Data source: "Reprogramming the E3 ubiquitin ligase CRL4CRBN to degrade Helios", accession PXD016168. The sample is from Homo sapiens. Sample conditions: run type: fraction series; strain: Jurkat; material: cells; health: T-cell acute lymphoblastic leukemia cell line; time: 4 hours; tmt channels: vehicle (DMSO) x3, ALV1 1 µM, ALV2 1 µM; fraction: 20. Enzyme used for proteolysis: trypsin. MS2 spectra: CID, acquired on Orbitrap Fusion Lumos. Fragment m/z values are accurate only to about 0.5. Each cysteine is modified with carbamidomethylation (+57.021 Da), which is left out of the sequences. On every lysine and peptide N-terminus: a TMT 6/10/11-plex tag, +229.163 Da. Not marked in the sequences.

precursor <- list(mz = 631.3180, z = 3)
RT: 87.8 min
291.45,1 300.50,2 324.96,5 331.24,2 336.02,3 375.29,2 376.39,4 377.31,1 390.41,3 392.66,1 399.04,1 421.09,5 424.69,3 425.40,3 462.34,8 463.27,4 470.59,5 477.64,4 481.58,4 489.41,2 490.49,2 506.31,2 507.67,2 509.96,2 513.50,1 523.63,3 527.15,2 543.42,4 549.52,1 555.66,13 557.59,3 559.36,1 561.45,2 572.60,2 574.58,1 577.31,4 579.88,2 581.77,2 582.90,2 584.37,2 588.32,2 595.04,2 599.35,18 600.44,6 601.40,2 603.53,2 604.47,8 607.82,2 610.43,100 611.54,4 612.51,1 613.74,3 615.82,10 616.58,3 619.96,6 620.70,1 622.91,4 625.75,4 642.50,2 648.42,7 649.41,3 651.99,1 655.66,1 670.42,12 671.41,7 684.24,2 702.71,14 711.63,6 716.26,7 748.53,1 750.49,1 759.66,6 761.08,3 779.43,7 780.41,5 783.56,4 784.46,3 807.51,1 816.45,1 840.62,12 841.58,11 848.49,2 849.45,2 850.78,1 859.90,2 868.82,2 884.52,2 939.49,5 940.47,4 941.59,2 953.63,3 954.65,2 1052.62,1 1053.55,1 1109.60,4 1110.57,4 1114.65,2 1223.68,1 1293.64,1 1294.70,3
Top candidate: EM(ox)AAMCLGLAHSLSR
Match probability: 99%
Other contenders: none
Mods: oxidation on M2
Error: +0.2 ppm
Explained intensity: 26%
Bond coverage: 9 of 14
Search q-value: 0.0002
Source protein: Nucleolar protein 58 (NOP58, Q9Y2X3)
Location: 134-148
Taxon: Homo sapiens
Neutral mass: 1890.932 Da
Residues whose order the peaks leave open: E1-A3, S12-R15
Marked peaks:
- 462.34: y4
- 599.35: y5
- 670.42: y6
- 783.56: y7
- 840.62: y8
- 953.63: y9
- 557.59: y10++
- 622.91: y11++
- 577.31: b3
- 648.42: b4
- 779.43: b5
- 939.49: b6
- 1109.60: b8
- 555.66: b8++
- 600.44: y5 M+1
- 671.41: y6 M+1
- 780.41: b5 M+1